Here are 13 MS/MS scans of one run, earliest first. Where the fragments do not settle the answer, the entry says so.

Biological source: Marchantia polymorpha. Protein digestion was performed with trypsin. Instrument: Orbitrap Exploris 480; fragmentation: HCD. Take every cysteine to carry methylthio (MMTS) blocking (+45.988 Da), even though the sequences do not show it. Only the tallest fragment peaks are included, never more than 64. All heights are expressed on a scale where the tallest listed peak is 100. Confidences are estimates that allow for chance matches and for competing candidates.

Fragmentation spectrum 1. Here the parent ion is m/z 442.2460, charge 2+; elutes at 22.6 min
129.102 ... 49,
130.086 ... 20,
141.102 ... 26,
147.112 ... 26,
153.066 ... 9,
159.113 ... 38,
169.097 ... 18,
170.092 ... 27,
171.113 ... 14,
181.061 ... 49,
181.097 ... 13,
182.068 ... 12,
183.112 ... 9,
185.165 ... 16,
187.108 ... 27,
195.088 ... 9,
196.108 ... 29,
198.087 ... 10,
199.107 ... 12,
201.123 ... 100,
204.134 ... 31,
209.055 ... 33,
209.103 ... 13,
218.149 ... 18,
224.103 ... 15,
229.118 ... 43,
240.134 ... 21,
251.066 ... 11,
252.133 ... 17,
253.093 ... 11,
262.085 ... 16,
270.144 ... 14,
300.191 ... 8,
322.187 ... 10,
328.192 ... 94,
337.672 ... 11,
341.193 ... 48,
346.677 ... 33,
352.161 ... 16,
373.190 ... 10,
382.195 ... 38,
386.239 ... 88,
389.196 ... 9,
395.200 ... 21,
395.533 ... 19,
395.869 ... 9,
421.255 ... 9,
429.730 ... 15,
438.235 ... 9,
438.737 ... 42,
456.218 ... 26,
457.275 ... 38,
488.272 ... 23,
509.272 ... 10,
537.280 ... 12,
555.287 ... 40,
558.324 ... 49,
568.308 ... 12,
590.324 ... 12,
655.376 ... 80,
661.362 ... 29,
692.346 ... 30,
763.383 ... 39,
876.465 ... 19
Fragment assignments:
147.112: y(1) +K
218.149: y(2) +A
386.239: y(4) +PA
457.275: y(5) +A
558.324: y(6) +T
655.376: y(7) +P
328.192: y(7)(2+)
229.118: b(2) +VE
129.102: y(1)-18
130.086: y(1)-17
201.123: a(2)
240.134: int APA
252.133: int PTA-18
270.144: int PTA
438.235: int PTAPA
509.272: int PTAPAA
Proposed peptide: VEPTAPAAK (very likely, 95%)
Calculated monoisotopic mass: 882.4811 Da | Precursor mass error: -4.1 ppm | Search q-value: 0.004 | Residues whose order the peaks leave open: V1-E2, P6-A7

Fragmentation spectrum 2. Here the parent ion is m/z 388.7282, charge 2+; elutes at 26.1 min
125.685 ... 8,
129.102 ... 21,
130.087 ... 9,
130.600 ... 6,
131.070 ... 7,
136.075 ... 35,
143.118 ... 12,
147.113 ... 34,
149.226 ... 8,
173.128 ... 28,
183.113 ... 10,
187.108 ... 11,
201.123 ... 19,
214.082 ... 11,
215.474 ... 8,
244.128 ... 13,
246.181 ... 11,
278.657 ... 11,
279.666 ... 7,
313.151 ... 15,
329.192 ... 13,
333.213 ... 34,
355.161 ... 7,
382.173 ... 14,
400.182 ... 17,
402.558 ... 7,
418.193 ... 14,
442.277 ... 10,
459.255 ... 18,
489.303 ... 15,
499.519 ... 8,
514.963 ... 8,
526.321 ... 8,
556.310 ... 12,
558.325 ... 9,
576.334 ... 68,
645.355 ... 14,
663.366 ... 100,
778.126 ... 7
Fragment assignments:
147.113: y(1) +K
246.181: y(2) +V
333.213: y(3) +S
489.303: y(5) +GV
576.334: y(6) +S
663.366: y(7) +S
201.123: b(2) +IS
129.102: y(1)-18
130.087: y(1)-17
558.325: y(6)-18
279.666: y(6)-18(2+)
645.355: y(7)-18
183.113: b(2)-18
173.128: a(2)
187.108: int VS
244.128: int SGV
Proposed peptide: ISSGVSVK (very likely, 95%)
Calculated monoisotopic mass: 775.4440 Da | Precursor mass error: -2.7 ppm | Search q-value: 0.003 | Protein: PHD-type domain-containing protein (AXG93_1027s1050, A0A176W1N0) | Organism: Marchantia polymorpha | Residues whose order the peaks leave open: G4-V5

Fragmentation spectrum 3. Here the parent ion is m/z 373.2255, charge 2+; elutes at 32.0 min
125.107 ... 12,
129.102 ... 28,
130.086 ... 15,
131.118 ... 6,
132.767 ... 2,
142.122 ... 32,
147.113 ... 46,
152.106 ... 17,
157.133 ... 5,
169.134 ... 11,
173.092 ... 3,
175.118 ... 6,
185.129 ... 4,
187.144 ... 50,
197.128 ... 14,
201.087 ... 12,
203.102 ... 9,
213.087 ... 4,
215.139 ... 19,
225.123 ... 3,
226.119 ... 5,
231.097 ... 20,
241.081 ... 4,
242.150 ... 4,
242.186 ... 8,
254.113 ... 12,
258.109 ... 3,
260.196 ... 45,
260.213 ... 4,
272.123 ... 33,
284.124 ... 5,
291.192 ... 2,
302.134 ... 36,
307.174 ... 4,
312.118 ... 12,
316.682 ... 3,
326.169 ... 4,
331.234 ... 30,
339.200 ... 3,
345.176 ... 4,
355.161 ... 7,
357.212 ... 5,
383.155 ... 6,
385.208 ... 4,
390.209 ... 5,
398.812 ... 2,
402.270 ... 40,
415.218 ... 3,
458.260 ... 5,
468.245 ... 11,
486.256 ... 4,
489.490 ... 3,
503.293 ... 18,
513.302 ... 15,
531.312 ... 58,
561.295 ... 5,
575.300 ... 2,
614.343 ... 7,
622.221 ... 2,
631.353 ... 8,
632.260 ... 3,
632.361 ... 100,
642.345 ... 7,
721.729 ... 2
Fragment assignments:
147.113: y(1) +K
260.196: y(2) +I
331.234: y(3) +A
402.270: y(4) +A
531.312: y(5) +E
632.361: y(6) +T
316.682: y(6)(2+)
215.139: b(2) +LT
415.218: b(4) +EA
486.256: b(5) +A
129.102: y(1)-18
130.086: y(1)-17
242.186: y(2)-18
513.302: y(5)-18
197.128: b(2)-18
326.169: b(3)-18
468.245: b(5)-18
187.144: a(2)
458.260: a(5)
157.133: int AI-28
173.092: int EA-28
185.129: int AI
201.087: int EA
203.102: int TE-28
213.087: int TE-18
231.097: int TE
254.113: int EAA-18
272.123: int EAA
284.124: int TEA-18
302.134: int TEA
385.208: int EAAI
Proposed peptide: LTEAAIK (likely, 65%); LTEAALK (long shot, 35%)

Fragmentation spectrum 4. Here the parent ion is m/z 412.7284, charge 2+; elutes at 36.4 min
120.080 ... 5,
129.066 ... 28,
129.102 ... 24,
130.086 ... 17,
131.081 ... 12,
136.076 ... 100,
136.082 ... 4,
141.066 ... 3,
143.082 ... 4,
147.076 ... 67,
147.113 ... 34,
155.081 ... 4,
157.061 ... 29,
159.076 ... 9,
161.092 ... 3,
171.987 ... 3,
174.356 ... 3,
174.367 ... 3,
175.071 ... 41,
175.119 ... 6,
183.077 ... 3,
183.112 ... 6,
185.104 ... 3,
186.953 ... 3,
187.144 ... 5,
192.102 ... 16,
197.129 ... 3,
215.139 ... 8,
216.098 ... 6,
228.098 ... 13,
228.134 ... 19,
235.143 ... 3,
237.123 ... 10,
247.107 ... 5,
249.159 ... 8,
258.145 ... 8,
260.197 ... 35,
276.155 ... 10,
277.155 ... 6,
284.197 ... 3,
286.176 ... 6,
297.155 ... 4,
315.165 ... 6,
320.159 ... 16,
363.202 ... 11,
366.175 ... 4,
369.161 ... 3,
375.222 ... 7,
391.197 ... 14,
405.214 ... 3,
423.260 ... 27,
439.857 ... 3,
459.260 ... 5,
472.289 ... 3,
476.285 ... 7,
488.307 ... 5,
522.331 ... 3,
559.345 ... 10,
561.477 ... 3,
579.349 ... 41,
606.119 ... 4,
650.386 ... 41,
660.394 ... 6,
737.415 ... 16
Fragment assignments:
147.113: y(1) +K
260.197: y(2) +I
579.349: y(5) +TAF
650.386: y(6) +A
737.415: y(7) +S
175.071: b(2) +SS
129.102: y(1)-18
130.086: y(1)-17
157.061: b(2)-18
228.098: b(3)-18
147.076: a(2)
131.081: int SA-28
141.066: int SA-18
159.076: int SA
320.159: int TAF
391.197: int ATAF
120.080: imm(F)
Proposed peptide: SSATAFIK (likely, 80%); none of these (long shot, 20%)

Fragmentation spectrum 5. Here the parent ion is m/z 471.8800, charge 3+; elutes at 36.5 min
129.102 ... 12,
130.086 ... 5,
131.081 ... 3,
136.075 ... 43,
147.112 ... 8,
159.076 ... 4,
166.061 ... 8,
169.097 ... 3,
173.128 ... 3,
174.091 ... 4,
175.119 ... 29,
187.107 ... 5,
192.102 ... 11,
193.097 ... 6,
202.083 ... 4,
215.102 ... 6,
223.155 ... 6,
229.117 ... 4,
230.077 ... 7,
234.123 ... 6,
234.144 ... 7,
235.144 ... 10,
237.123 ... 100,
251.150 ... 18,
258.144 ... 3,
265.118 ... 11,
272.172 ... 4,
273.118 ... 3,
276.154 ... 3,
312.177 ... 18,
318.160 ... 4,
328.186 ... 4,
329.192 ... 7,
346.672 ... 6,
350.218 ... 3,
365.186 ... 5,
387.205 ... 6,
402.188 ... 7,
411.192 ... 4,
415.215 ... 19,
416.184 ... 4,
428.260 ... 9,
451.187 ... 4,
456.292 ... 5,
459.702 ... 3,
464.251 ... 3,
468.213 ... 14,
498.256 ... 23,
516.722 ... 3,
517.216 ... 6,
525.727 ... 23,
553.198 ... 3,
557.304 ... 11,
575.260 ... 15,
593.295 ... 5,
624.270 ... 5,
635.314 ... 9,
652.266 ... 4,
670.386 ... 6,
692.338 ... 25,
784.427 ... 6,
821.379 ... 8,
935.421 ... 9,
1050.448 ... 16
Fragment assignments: nothing assigned
Proposed peptide: none found

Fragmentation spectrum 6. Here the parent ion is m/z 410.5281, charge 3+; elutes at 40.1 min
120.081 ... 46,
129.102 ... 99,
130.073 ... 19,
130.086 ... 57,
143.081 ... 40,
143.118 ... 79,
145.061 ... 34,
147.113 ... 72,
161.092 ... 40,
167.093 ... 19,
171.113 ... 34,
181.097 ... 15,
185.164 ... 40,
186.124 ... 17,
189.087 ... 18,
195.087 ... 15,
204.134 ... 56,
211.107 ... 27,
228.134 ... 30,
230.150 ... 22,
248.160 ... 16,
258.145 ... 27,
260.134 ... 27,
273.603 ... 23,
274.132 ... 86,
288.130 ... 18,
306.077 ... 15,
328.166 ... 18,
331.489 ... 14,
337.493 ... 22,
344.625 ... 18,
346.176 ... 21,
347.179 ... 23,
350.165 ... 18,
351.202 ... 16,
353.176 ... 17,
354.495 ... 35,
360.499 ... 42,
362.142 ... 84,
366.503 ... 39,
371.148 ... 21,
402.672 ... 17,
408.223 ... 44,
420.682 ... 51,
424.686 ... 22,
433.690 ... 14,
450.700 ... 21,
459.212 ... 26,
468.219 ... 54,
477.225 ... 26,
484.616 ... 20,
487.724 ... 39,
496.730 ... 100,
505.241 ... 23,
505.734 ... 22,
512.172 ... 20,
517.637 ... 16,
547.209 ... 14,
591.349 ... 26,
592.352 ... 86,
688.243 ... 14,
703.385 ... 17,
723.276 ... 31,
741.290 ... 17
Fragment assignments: nothing assigned
Proposed peptide: not identified

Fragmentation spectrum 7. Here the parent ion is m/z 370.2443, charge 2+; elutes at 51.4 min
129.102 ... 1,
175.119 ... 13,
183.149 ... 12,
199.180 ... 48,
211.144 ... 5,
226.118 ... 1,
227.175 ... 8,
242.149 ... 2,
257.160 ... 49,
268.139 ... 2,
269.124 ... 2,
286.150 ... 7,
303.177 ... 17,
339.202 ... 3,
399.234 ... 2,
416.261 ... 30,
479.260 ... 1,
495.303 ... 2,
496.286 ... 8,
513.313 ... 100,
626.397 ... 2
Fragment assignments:
175.119: y(1) +R
416.261: y(4) +VAA
513.313: y(5) +P
257.160: y(5)(2+)
626.397: y(6) +L
227.175: b(2) +LL
399.234: y(4)-17
496.286: y(5)-17
199.180: a(2)
183.149: int LP-28
211.144: int LP
242.149: int VAA
339.202: int PVAA
Proposed peptide: LLPVAAR (long shot, 30%); LLVPAAR (long shot, 20%); none of these (toss-up, 50%)

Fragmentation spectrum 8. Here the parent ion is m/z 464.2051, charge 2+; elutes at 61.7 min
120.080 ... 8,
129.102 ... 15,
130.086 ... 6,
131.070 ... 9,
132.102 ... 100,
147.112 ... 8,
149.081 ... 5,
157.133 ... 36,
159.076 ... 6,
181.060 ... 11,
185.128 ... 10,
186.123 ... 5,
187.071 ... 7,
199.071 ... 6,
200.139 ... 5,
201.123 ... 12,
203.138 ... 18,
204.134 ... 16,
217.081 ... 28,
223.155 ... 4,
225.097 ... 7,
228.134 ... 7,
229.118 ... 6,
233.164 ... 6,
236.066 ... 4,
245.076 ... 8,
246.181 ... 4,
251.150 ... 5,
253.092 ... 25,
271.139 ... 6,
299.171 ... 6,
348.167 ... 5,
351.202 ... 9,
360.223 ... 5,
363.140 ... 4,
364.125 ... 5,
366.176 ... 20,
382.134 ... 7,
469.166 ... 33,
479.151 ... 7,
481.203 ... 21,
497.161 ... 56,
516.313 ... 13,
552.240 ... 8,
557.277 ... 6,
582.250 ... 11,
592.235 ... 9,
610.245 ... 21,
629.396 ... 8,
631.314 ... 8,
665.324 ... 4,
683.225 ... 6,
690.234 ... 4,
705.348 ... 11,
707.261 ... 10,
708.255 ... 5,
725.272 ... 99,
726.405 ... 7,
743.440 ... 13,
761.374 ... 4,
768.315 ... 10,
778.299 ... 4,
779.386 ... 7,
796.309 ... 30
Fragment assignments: nothing assigned
Proposed peptide: no confident match
A peptide near this m/z would explain some peaks: ALNLGVNVK, 2+, precursor 464.28. Ions: y(1) 147.112, b(2) 185.128, y(2) 246.181, b(3) 299.171, y(3) 360.223, y(5) 516.313, y(6) 629.396, y(7) 743.440

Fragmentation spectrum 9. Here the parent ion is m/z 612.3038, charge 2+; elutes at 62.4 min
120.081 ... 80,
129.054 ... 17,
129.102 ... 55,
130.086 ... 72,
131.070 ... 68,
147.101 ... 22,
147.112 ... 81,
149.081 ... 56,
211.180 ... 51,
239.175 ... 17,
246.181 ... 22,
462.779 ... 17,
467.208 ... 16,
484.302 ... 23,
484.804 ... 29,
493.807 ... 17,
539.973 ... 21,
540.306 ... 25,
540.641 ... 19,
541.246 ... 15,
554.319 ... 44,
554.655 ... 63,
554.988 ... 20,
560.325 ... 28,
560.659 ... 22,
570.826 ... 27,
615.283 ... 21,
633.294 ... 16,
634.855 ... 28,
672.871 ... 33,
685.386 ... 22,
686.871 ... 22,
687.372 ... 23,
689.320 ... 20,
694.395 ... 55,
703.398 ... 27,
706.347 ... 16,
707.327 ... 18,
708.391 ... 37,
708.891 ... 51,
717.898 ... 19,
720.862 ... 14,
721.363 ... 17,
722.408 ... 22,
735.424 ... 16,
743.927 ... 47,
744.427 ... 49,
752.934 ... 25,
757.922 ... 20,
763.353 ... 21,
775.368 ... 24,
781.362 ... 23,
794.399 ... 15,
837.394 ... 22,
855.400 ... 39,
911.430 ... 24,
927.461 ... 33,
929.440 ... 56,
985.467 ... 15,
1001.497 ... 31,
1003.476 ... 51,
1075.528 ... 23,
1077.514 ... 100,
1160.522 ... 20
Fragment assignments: nothing assigned
Proposed peptide: no reliable match

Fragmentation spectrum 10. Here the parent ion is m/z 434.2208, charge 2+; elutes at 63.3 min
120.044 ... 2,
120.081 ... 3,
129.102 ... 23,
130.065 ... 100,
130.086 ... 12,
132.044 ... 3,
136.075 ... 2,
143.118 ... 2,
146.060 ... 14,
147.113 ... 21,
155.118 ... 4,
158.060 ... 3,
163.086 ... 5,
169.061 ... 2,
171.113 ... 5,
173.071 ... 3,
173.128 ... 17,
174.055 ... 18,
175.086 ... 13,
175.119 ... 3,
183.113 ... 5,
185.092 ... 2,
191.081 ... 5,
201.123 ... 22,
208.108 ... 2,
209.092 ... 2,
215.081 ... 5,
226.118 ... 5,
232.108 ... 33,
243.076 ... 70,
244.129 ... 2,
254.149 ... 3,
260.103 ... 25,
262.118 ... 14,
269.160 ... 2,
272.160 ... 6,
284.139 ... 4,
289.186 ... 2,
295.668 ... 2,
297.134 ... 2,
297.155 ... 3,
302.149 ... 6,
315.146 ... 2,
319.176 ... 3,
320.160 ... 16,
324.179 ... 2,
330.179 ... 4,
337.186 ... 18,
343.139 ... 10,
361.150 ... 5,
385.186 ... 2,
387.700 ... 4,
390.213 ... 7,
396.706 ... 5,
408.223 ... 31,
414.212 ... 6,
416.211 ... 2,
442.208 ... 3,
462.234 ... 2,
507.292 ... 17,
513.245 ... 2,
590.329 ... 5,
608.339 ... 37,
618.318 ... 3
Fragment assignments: nothing assigned
Proposed peptide: none found

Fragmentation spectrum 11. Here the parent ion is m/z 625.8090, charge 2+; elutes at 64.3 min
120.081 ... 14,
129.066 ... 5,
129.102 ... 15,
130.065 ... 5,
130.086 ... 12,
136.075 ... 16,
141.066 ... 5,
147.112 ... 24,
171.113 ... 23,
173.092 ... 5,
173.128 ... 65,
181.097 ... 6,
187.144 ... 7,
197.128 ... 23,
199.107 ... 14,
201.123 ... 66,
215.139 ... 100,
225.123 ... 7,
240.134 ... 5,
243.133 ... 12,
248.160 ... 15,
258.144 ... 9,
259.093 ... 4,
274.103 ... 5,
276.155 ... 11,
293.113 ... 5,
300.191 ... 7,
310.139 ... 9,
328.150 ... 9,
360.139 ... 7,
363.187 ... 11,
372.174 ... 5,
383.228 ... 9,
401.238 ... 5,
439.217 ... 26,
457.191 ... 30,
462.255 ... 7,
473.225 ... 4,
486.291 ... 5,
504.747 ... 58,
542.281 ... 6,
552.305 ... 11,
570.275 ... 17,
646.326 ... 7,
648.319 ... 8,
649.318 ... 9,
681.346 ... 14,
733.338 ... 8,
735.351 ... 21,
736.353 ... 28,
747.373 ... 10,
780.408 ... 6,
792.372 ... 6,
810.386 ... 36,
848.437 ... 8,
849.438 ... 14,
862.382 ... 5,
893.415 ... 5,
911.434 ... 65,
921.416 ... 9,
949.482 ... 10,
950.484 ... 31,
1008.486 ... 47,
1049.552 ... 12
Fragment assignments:
147.112: y(1) +K
276.155: y(2) +E
439.217: y(3) +Y
552.305: y(4) +I
681.346: y(5) +E
810.386: y(6) +E
911.434: y(7) +T
1008.486: y(8) +P
504.747: y(8)(2+)
243.133: b(2) +EL
570.275: b(5) +PTE
129.102: y(1)-18
130.086: y(1)-17
258.144: y(2)-18
792.372: y(6)-18
893.415: y(7)-18
225.123: b(2)-18
215.139: a(2)
542.281: a(5)
171.113: int PT-28
181.097: int PT-18
199.107: int PT
259.093: int EE
293.113: int YE
310.139: int PTE-18
328.150: int PTE
360.139: int TEE
372.174: int EEI
457.191: int PTEE
473.225: int TEEI
733.338: int PTEEIY
136.075: imm(Y)
Proposed peptide: ELPTEEIYEK (near certain, 99%)
Calculated monoisotopic mass: 1249.6078 Da | Precursor mass error: -3.5 ppm | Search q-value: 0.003 | Residues whose order the peaks leave open: E1-L2
Likely also present: SLVTISGEVDTK, 2+, precursor 624.84. Ions: b(2) 201.123, y(2) 248.160, b(3) 300.191, y(3) 363.187, b(4) 401.238, y(4) 462.255, y(6) 648.319, y(7) 735.351, y(8) 848.437, y(9) 949.482

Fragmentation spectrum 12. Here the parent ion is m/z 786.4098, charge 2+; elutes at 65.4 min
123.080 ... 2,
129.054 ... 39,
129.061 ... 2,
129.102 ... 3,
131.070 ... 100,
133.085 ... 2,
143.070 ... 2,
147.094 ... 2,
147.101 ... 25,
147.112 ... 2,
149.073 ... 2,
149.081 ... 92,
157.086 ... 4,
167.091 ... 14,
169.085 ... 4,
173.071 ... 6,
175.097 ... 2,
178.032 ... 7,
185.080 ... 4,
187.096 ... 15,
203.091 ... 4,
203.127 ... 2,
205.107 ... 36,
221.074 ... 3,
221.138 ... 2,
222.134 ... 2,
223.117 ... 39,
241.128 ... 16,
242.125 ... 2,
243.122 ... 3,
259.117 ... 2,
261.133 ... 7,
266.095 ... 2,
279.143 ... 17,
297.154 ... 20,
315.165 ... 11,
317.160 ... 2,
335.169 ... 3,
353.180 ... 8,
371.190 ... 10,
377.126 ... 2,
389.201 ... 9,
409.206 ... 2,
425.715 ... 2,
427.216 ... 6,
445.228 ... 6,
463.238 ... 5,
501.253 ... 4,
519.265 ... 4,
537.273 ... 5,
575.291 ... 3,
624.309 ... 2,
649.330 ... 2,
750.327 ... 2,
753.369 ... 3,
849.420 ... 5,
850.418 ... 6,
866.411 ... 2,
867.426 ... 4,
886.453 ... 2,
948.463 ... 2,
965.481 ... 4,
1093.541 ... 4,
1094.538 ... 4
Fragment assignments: nothing assigned
Proposed peptide: unassigned

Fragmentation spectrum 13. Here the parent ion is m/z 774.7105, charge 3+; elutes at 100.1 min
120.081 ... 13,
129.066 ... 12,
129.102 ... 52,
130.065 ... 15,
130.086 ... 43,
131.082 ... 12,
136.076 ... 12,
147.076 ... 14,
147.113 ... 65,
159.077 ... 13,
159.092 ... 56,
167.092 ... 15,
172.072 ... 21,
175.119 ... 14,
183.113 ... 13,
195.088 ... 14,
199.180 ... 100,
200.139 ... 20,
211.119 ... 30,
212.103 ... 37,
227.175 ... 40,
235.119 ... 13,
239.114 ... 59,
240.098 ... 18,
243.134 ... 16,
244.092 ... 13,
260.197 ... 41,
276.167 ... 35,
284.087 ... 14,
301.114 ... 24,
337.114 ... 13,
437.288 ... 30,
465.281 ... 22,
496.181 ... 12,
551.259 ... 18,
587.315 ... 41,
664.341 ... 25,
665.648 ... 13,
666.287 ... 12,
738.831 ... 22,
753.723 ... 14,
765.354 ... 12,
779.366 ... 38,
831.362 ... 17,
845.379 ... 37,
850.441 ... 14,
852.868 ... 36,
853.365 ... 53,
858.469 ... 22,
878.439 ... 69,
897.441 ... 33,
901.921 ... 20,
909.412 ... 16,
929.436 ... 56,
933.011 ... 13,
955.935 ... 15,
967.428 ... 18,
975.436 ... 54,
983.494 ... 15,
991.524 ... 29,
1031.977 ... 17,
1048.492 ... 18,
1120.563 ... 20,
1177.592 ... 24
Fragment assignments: nothing assigned
Proposed peptide: unidentified